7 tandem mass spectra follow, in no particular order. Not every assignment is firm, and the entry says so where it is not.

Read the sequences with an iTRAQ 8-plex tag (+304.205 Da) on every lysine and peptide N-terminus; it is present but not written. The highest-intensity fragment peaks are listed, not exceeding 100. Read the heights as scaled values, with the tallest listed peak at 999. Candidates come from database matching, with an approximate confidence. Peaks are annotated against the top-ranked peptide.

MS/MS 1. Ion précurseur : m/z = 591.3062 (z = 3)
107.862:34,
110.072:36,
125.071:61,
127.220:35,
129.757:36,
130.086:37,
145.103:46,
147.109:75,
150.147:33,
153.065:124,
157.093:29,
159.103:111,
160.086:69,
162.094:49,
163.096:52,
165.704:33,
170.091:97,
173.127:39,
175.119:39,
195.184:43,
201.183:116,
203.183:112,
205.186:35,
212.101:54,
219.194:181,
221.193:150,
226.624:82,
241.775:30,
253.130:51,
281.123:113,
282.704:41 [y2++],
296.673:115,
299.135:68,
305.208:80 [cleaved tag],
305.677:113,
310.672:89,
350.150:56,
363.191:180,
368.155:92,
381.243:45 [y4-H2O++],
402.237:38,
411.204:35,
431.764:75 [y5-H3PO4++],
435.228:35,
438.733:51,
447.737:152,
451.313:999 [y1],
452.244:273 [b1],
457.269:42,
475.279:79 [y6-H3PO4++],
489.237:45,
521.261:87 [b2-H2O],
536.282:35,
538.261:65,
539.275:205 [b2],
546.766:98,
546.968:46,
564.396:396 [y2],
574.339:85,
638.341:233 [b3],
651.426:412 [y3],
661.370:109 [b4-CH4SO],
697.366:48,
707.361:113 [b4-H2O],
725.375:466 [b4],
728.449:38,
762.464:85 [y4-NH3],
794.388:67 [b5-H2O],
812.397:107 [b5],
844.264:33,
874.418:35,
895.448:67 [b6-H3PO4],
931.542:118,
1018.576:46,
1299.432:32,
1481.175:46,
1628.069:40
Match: M[+15.9949]SVSST[+79.9663]QSLK
P(correct): 0.95
Next best: none in contention
Matched intensity: 50%; Taxon: Phaeodactylum tricornutum; Order not shown by the fragments: T6-Q7

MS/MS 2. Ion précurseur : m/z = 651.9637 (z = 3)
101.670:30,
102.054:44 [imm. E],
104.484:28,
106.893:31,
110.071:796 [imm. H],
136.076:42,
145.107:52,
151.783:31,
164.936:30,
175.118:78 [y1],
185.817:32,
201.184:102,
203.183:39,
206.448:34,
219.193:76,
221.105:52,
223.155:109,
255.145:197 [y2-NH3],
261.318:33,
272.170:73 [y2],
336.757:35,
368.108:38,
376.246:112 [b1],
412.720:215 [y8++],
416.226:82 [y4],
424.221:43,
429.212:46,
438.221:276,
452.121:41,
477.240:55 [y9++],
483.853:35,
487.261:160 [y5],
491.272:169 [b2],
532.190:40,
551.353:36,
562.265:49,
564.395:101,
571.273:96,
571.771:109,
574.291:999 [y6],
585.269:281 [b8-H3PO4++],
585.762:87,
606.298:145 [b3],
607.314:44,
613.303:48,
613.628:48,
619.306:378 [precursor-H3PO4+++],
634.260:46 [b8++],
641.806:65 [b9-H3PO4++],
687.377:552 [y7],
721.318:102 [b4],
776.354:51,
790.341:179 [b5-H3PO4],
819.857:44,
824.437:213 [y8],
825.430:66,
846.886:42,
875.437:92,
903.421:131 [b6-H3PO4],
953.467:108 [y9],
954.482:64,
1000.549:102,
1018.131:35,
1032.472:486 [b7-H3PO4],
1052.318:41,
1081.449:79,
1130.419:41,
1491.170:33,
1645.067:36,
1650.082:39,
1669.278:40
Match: ADDDS[+79.9663]IEHLSAGSPR
P(correct): 0.99
Next best: none in contention
Matched intensity: 68%; Taxon: Phaeodactylum tricornutum; Order not shown by the fragments: S5-I6, G12-S13

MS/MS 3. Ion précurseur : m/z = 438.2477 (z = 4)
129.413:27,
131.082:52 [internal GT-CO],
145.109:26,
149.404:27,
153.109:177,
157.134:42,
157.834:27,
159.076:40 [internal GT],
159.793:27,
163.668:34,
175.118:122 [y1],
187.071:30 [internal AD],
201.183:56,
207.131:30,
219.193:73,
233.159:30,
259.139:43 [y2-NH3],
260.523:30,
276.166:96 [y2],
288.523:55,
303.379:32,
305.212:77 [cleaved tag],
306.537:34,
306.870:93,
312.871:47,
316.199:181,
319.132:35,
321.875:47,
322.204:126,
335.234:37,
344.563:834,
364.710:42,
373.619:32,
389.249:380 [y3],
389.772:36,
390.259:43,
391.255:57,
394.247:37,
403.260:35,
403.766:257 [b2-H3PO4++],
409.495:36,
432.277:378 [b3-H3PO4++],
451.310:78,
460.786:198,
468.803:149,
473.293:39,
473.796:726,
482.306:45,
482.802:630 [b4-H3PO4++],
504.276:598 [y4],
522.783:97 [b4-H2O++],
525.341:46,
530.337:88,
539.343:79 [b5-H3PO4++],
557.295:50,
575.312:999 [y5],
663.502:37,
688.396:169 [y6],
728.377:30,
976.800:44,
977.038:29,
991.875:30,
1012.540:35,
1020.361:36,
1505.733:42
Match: S[+79.9663]KGTIADLTR
P(correct): 0.95
Next best: none in contention
Matched intensity: 49%; Taxon: Phaeodactylum tricornutum; Order not shown by the fragments: S1-T4

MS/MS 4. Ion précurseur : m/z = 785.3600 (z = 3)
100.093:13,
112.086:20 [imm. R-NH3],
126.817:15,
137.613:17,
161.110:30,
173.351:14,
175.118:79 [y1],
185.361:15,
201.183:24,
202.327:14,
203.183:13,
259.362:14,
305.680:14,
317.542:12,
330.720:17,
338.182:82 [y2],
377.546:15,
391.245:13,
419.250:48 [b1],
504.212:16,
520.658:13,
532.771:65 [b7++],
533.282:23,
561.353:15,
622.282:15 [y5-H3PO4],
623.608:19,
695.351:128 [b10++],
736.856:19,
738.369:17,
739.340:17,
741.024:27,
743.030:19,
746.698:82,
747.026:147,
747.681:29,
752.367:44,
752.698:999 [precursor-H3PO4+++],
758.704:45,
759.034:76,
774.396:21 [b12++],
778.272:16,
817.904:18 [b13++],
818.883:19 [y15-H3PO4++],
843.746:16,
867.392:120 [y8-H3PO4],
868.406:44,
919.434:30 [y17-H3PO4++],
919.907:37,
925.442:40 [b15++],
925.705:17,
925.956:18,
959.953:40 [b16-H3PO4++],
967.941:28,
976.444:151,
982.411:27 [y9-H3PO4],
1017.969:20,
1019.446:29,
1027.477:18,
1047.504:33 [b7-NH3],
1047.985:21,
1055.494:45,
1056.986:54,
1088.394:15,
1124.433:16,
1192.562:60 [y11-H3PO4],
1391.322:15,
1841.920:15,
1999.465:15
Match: NSNSSNRPLDSASTNS[+79.9663]YR
P(correct): 0.85
Next best: NSNSSNRPLDSAST[+79.9663]NSYR (confidence 0.10)
Matched intensity: 56%; Taxon: Phaeodactylum tricornutum; Order not shown by the fragments: S2-R7, P8-D10, S11-A12, T14-N15

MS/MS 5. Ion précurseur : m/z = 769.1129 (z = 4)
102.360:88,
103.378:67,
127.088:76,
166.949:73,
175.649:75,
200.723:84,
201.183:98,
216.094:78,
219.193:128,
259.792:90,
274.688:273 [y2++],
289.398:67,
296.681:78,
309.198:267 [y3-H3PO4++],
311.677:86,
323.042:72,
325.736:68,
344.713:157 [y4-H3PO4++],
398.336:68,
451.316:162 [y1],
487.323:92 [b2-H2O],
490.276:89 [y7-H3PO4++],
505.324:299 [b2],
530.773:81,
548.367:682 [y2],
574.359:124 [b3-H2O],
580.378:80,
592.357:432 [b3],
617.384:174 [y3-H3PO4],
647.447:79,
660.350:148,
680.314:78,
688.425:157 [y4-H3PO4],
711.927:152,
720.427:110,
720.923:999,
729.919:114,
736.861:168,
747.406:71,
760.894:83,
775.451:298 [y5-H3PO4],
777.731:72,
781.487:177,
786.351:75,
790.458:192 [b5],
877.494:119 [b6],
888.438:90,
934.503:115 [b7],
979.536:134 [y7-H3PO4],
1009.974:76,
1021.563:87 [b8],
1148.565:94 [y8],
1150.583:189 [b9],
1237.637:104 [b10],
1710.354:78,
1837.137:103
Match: TVSPTSGSESGQSATEDAGFSAS[+79.9663]PK
P(correct): 0.99
Next best: none in contention
Matched intensity: 51%; Taxon: Phaeodactylum tricornutum; Order not shown by the fragments: T1-V2, P4-T5, G11-D17, A18-S23

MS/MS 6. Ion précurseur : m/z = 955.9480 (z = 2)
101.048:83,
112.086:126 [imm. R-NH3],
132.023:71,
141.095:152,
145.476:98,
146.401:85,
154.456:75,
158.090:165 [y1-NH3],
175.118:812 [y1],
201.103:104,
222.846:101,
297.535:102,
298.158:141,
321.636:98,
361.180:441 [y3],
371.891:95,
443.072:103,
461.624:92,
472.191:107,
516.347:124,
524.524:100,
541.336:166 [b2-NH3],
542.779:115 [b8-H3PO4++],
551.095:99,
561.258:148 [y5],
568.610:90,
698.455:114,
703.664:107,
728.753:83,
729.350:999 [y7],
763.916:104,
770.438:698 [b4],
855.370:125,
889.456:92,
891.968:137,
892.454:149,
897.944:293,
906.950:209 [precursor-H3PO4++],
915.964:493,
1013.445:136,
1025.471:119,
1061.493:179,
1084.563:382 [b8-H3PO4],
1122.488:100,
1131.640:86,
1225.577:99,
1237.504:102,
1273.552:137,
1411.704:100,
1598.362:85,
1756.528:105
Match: PRPDGSST[+79.9663]PAAEGER
P(correct): 0.75
Next best: PRPDGS[+79.9663]STPAAEGER (confidence 0.10)
Taxon: Phaeodactylum tricornutum

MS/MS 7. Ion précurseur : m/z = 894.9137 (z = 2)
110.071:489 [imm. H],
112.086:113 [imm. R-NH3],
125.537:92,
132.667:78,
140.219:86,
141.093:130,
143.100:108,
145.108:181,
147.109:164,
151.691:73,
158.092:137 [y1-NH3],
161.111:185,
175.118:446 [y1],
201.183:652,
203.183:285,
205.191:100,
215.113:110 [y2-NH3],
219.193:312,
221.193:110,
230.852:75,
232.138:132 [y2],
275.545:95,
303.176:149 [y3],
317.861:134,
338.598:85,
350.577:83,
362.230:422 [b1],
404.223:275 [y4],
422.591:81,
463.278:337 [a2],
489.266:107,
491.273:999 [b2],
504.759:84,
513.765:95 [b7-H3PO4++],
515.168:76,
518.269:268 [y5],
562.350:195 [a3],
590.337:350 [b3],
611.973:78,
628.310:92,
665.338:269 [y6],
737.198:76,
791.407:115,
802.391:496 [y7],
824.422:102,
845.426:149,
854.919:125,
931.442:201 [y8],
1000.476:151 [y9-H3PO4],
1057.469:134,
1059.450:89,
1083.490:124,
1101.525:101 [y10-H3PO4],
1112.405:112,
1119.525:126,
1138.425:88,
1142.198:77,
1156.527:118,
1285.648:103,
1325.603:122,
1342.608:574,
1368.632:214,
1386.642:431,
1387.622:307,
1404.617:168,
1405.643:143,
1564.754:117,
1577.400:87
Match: GEVTS[+79.9663]EHFNTAGR
P(correct): 0.65
Next best: GEVT[+79.9663]SEHFNTAGR (confidence 0.35)
Taxon: Phaeodactylum tricornutum

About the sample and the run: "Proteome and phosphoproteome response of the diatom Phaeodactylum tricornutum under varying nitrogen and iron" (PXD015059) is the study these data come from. The sample comes from Phaeodactylum tricornutum. The diatom Phaeodactylum tricornutum was grown under varying iron levels over a diel cycle, or under short-term nitrogen changes with different nitrogen sources. The proteome and phosphoproteome were profiled with iTRAQ labelling to find phosphorylation changes tied to nutrient status. Digestion was done with trypsin. Measured on LTQ Orbitrap Velos.